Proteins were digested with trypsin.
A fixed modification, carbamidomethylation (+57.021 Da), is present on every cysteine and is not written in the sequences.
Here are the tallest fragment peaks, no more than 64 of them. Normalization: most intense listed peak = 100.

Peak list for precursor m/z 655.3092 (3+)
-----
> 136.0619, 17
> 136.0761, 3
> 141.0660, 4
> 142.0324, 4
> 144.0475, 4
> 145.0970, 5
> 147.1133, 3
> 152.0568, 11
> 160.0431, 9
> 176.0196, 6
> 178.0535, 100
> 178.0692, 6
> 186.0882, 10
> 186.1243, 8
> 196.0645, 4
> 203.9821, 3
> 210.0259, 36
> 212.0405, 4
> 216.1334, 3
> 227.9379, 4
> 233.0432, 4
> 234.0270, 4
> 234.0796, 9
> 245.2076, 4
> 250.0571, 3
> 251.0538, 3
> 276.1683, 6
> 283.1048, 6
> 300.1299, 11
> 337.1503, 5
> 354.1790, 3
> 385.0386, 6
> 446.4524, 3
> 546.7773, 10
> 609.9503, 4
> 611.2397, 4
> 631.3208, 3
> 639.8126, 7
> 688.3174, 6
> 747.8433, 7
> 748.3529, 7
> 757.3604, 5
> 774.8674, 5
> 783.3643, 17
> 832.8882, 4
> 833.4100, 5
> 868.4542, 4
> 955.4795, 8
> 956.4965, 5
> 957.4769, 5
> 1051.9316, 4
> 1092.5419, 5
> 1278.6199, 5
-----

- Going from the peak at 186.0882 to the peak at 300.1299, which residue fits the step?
  gap=114.0417; residue=asparagine (N); residue mass=114.0429

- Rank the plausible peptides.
  ANNVATDAN[Deamidated]HSYTSRVDK
Confidence in the match: 98%

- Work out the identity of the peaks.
  136.0761 immonium Y, 147.1133 y1, 186.0882 b2, 283.1048 b3-NH3, 300.1299 b3, 546.7773 y9++, 639.8126 y11++, 688.3174 y12-H2O++, 747.8433 y13++, 757.3604 b8, 783.3643 y14++, 832.8882 y15++, 868.4542 y7, 955.4795 y8, 1092.5419 y9, 1278.6199 y11